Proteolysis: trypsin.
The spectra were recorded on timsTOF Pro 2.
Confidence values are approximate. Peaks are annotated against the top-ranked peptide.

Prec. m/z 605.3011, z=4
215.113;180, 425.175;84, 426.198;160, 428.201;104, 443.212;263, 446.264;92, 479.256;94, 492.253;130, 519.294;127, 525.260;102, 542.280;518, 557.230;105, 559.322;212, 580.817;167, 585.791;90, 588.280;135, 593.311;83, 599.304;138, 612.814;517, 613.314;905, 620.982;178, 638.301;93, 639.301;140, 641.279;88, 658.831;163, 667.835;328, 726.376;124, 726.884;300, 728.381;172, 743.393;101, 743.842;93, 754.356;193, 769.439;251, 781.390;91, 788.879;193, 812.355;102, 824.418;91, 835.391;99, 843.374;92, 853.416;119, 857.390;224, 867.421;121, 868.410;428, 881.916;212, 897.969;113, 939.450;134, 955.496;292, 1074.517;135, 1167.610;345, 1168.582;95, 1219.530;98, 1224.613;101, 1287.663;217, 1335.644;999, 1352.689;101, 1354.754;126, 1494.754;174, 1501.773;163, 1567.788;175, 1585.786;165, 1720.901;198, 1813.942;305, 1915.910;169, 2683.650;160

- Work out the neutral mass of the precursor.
  Mass (neutral) 2417.175 Da, computed as (m/z − 1.00728) × 4.

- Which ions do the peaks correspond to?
  y4 at 519.294; y6 at 769.439; y9 at 1167.610; y10 at 1224.613; y10^2 at 612.814; y11 at 1352.689; y12^2 at 726.376; b4 at 443.212; b5 at 542.280; b7 at 754.356; b8 at 853.416; y11-NH3 at 1335.644; y11-H2O^2 at 667.835; y14-NH3^2 at 824.418; y15-NH3^2 at 881.916; PDVN internal at 426.198

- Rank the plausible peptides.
  #1 VDIDVPDVNVQGPDWHLKM(ox)PK, probability 99%

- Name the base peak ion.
  m/z 1335.644, ion y11-NH3, the last 11 residues (QGPDWHLKMPK), charge 1+ after loss of ammonia.

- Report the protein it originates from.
  Neuroblast differentiation-associated protein AHNAK (AHNAK, Q09666), residues 2876 to 2896.